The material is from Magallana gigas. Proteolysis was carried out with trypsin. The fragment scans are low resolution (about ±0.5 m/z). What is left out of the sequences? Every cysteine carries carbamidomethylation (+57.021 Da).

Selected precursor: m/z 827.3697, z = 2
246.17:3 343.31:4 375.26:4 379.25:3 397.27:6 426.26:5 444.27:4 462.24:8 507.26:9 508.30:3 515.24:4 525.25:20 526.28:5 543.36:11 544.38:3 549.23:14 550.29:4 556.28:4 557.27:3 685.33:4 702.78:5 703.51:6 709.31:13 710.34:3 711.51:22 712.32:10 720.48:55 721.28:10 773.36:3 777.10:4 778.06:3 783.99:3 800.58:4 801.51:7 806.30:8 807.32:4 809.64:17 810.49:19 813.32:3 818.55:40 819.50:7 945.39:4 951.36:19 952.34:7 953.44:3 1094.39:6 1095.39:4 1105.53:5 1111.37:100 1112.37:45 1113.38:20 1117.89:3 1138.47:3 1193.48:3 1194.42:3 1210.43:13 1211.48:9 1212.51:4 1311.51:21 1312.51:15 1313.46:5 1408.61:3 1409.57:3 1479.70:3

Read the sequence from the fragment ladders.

The precursor sits at m/z 827.3697 with charge 2+, so the neutral mass is 1652.725 Da.

y ions read from the C-terminal end; the starting point is water plus a proton (19.018):
y2 246.17: +227.15 = maybe A + R, or K/Q + V, or L/I + N; order not shown
y3 375.26: +129.09 = E
y4 462.24: +86.98 = S
y5 549.23: +86.99 = S
y6 709.31: +160.08 = C(+57.02)
y8 951.36: +242.05 = maybe E + L/I, or K/Q + N; order not shown
y9 1111.37: +160.01 = C(+57.02)
y10 1210.43: +99.06 = V
y11 1311.51: +101.08 = T
Going from the last y ion to the whole peptide (MH+): 342.22 = maybe R + W; order not shown

We read the b series from the N-terminus, starting from a proton (1.007):
b? 343.31: +342.30 = maybe R + W; order not shown
b? 444.27: +100.96 = T
b? 543.36: +99.09 = V
b? 945.39: +402.03 = an unassigned stretch
b? 1105.53: +160.14 = C(+57.02)
b? 1408.61: +303.08 = maybe F + R, or M(+15.99) + R; order not shown
b? 1479.70: +71.09 = A
MH+ - H2O - last b ion: 156.02 = R

So far the sequence reads {342.30}TVC{242.05}CSSEAR, with masses in place of the unread parts.

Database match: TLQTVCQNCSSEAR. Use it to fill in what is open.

342.30 Da is TLQ, whose residues add up to 342.190.
242.05 Da is QN, whose residues add up to 242.102.
Its calculated mass is 1652.725 Da, and the precursor gives 1652.725.

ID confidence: 99%
Marked peaks: 246.17 y2, 343.31 b3, 375.26 y3, 426.26 b4-18, 444.27 b4, 462.24 y4, 515.24 a5, 525.25 b5-18, 543.36 b5, 544.38 b5 iso1, 549.23 y5, 550.29 y5 iso1, 556.28 y9^2, 685.33 b6-18, 709.31 y6, 710.34 y6 iso1, 711.51 y12-18^2, 720.48 y12^2, 806.30 y7-17, 807.32 y7-17 iso1, 813.32 b7-18, 818.55 precursor-18^2, 945.39 b8, 951.36 y8, 952.34 y8 iso1, 1094.39 y9-17, 1095.39 y9-17 iso1, 1105.53 b9, 1111.37 y9, 1112.37 y9 iso1, 1193.48 y10-17, 1194.42 y10-17 iso1, 1210.43 y10, 1211.48 y10 iso1, 1311.51 y11, 1312.51 y11 iso1, 1408.61 b12, 1409.57 b12 iso1, 1479.70 b13